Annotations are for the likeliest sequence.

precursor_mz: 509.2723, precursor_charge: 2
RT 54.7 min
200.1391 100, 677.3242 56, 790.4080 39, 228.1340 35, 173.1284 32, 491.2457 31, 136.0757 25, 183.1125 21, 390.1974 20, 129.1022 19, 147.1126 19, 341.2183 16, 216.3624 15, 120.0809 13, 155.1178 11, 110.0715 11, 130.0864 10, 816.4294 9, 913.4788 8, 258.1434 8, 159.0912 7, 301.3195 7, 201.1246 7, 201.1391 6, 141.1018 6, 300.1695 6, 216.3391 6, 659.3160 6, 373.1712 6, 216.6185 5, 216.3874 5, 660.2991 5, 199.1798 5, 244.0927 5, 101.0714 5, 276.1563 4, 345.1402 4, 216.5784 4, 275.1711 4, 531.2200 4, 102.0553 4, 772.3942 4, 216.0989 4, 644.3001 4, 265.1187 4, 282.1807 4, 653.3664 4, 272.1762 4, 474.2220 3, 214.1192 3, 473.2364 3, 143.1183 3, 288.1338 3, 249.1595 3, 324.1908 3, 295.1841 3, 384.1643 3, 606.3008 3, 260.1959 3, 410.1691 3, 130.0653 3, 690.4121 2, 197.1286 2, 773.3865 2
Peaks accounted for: y1 (147.11) | y2 (276.16) | y3 (390.20) | y4 (491.25) | y5 (677.32) | y6 (790.41) | b2 (228.13) | b3 (341.22) | y1-H2O (129.10) | y1-NH3 (130.09) | y2-H2O (258.14) | y3-NH3 (373.17) | y4-H2O (473.24) | y4-NH3 (474.22) | y5-H2O (659.32) | y5-NH3 (660.30) | y6-H2O (772.39) | y6-NH3 (773.39) | b3-NH3 (324.19) | a2 (200.14) | internal-TN (216.10) | internal-NE (244.09) | internal-IW-CO (272.18) | internal-WT (288.13) | internal-IW (300.17) | internal-TNE (345.14) | internal-WTNE (531.22) | immonium E (102.06) | immonium W (159.09)
Peptide call: NLIWTNEK 99%
PTMs: none; Formula: C46H72N12O14; Calculated monoisotopic mass: 1016.5291 Da; Precursor error: +0.9 ppm; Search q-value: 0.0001; Source protein: Synaptotagmin-12 (Syt12, Q920N7); Species: Mus musculus; Order not fixed by the main ion series: N1-L2

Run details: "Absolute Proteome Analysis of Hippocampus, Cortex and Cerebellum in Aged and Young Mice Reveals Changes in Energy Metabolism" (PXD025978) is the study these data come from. Sample organism: Mus musculus. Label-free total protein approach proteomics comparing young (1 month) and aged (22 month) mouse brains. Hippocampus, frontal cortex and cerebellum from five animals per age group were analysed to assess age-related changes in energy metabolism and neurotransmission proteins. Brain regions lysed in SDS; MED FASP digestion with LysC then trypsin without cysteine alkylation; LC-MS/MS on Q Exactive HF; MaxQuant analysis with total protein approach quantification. Experimental condition: strain: C57BL/10J; extract: SDS lysate, MED FASP LysC and trypsin digest. Digestion was done with trypsin. The spectra come from Q Exactive HF, and fragmentation was by HCD.